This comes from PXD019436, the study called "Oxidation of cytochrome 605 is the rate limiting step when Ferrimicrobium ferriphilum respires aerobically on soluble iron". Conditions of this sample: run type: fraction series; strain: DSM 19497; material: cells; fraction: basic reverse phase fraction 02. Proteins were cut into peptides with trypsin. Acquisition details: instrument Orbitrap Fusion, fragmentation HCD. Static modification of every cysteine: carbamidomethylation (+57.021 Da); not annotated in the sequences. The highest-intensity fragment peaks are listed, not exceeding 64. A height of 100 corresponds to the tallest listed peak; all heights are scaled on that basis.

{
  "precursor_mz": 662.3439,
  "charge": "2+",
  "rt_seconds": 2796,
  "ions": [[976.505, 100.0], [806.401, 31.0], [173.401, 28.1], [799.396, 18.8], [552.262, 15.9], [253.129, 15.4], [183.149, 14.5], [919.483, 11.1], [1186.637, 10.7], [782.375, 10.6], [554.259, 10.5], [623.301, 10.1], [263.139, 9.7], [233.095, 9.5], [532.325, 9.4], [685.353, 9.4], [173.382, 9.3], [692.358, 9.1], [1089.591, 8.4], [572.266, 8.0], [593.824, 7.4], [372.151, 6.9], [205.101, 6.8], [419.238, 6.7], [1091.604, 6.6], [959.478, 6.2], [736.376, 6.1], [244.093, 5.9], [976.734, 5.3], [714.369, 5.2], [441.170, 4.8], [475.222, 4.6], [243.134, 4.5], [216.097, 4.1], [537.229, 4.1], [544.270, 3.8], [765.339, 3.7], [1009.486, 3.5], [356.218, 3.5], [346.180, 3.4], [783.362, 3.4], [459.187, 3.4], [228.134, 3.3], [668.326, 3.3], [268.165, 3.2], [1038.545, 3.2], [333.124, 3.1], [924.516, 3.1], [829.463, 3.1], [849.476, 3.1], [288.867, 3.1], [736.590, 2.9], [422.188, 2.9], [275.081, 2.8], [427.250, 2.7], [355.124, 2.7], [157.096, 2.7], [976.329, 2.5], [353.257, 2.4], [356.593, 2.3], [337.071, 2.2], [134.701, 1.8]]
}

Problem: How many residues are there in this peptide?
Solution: The peptide is 12 residues long.

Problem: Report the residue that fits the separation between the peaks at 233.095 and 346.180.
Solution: The gap is 113.085, which matches leucine or isoleucine (L/I), residue mass 113.084.

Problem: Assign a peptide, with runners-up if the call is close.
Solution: TMLELLAPMAPH (prob. 99%)

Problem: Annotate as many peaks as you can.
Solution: y2 (253.13), y5 (552.26), y6 (623.30), y7 (736.38), y8 (849.48), y10 (1091.60), b2 (233.10), b3 (346.18), b4 (475.22), a2 (205.10)

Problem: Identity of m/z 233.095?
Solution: The ion b2 accounts for m/z 233.095: the first 2 residues (TM), charge 1+.

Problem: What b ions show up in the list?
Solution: b2, b3 and b4.